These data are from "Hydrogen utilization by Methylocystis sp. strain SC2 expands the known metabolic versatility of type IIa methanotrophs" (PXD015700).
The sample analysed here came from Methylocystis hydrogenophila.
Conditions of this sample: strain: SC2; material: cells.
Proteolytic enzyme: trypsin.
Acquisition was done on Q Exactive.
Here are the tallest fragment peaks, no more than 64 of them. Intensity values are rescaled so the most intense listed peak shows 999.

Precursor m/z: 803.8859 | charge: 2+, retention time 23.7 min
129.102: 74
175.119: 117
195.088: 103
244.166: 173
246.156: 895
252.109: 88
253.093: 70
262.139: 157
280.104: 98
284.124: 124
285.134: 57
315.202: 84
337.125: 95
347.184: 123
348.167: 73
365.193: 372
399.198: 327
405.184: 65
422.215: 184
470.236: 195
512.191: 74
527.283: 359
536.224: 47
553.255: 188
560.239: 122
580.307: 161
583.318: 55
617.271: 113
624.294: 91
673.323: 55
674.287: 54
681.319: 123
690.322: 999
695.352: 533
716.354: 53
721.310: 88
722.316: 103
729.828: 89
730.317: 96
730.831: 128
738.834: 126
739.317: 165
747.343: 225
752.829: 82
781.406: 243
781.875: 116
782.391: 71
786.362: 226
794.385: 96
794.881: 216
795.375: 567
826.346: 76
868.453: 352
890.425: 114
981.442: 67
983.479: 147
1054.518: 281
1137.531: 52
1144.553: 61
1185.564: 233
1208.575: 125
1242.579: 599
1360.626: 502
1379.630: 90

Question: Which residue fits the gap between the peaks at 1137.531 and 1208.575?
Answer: The spacing of 71.044 matches alanine (A), whose residue mass is 71.037.

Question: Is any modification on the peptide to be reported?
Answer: None.

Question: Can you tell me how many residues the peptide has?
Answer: Its length is 15 residues.

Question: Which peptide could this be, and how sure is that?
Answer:
1. INHGMSDAPTLAHDK | secure, 99%

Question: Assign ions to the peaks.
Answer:
y1-H2O 129.102
int(HG) 195.088
int(NH) 252.109
int(HD) 253.093
y2 262.139
int(DAP) 284.124
b3-H2O 347.184
b3-NH3 348.167
b3 365.193
y3 399.198
b4-NH3 405.184
b4 422.215
y4 470.236
b5-NH3 536.224
b5 553.255
y5 583.318
b13^2 673.323
y13-H2O^2 681.319
y13^2 690.322
b14-NH3^2 722.316
b14^2 730.831
y14-NH3^2 738.834
y14^2 747.343
p-H2O^2 794.881
p-NH3^2 795.375
b8 826.346
y10 1054.518
b11 1137.531
y11 1185.564
b12 1208.575
y12 1242.579
y13 1379.630